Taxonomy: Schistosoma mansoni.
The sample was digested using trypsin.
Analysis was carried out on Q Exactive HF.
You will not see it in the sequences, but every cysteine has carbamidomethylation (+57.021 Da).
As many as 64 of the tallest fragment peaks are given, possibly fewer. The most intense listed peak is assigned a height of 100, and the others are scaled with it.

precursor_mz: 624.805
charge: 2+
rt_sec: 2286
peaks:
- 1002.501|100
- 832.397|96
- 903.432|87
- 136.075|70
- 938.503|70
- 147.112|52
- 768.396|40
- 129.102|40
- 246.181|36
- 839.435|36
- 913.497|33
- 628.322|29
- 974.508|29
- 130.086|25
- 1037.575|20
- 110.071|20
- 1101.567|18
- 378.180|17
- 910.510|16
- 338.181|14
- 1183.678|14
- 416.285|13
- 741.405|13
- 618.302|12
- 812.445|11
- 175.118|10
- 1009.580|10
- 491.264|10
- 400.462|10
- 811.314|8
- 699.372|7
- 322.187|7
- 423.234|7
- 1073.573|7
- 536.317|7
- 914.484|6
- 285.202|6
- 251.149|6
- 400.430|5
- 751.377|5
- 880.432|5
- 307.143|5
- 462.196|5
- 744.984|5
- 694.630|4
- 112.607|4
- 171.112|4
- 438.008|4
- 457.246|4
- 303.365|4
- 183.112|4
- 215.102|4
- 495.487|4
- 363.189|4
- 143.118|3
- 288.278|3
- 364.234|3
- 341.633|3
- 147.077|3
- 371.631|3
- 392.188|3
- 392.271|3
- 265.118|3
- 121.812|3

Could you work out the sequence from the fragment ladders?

Neutral mass 1247.595 Da (precursor m/z 624.805, 2+).

Starting from water plus a proton (19.018), the y series reads from the C-terminus:
y1 147.112: +128.094 = K
y2 307.143: +160.031 = C(+57.02)
y3 378.180: +71.037 = A
y4 491.264: +113.084 = L/I
y5 628.322: +137.058 = H
y6 741.405: +113.083 = L/I
y7 812.445: +71.040 = A
y8 913.497: +101.052 = T
How far from the last y ion to MH+? 335.11 = residues not identified by this step

These steps get as far as <335.11>TALHLACK, leaving the gaps open. Leu and Ile weigh the same, so both are written L.

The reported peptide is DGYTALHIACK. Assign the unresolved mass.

DGY weighs 335.112, for the gap of 335.11.
Its calculated mass is 1247.597 Da, and the precursor gives 1247.595.

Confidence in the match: very strong
Ions assigned: 110.071 -> immonium H; 129.102 -> y1-H2O; 130.086 -> y1-NH3; 136.075 -> immonium Y; 147.112 -> y1; 307.143 -> y2; 322.187 -> internal ALH; 364.234 -> internal LHI; 378.180 -> y3; 423.234 -> internal TALH; 457.246 -> y8 2+; 491.264 -> y4; 628.322 -> y5; 741.405 -> y6; 812.445 -> y7; 913.497 -> y8
Another precursor seems to contribute: RGVM[Oxidation]SAVDAVVK (2+), giving 246.181 -> y2; 416.285 -> y4; 618.302 -> b6; 832.397 -> b8; 903.432 -> b9; 1002.501 -> b10; 1101.567 -> b11